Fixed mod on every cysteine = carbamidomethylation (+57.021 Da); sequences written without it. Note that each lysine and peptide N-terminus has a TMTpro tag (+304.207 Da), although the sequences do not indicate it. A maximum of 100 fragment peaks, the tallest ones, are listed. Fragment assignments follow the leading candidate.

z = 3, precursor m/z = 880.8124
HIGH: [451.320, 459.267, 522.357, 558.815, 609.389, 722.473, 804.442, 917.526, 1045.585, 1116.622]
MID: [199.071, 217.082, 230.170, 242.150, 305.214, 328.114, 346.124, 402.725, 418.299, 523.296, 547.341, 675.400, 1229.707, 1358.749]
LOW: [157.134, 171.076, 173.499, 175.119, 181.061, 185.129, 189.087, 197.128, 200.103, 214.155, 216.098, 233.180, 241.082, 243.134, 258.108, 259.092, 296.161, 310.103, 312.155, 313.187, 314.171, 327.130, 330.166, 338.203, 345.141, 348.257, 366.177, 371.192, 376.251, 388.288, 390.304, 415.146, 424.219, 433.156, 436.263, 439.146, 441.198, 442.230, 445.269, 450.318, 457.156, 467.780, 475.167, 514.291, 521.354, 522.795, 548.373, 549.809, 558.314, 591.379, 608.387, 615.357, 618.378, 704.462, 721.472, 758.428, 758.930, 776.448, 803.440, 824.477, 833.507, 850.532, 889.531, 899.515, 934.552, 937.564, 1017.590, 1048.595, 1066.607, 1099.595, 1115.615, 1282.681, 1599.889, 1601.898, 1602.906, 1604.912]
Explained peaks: 451.320 [y1 +K], 522.357 [y2 +A], 609.389 [y3 +S], 722.473 [y4 +I], 850.532 [y5 +Q], 937.564 [y6 +S], 1066.607 [y7 +E], 1282.681 [y9 +SE], 418.299 [b1 +L], 547.341 [b2 +E], 675.400 [b3 +Q], 804.442 [b4 +E], 917.526 [b5 +I], 1045.585 [b6 +Q], 1116.622 [b7 +A], 1229.707 [b8 +L], 1358.749 [b9 +E], 591.379 [y3-18], 704.462 [y4-18], 833.507 [y5-17], 1048.595 [y7-18], 899.515 [b5-18], 1099.595 [b7-17], 390.304 [a1], 776.448 [a4], 889.531 [a5], 1017.590 [a6], 157.134 [internal AL-28], 185.129 [internal AL], 189.087 [internal ES-28], 199.071 [internal ES-18], 200.103 [internal QA], 214.155 [internal IQ-28], 216.098 [internal SQ], 217.082 [internal ES], 241.082 [internal EE-18], 242.150 [internal IQ], 243.134 [internal EI], 258.108 [internal EQ], 259.092 [internal EE], 296.161 [internal ALE-18], 312.155 [internal LES-18], 313.187 [internal IQA], 314.171 [internal ALE], 327.130 [internal ESQ-18], 328.114 [internal ESE-18], 330.166 [internal LES], 345.141 [internal ESQ], 346.124 [internal ESE], 371.192 [internal QEI], 433.156 [internal SEES], 442.230 [internal EIQA], 475.167 [internal ESEE], 305.214 [whole tag]
Candidate: LEQEIQALESEESQISAK, high, 99%
Molecular formula: C101[13C]14H192N24[15N]4O41; Calculated mass: 2639.4151 Da; Precursor mass error: +0.1 ppm; Precursor neutral mass: 2639.415 Da; Residues whose order the peaks leave open: S10-E11

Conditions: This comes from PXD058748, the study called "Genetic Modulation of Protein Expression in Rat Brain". Sample organism: Rattus norvegicus. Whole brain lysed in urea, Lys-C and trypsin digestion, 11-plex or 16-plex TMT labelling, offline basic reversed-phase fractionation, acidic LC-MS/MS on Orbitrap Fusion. The sample: material: whole brain. Protease: trypsin. Fragmentation by HCD; spectra measured on Orbitrap Fusion.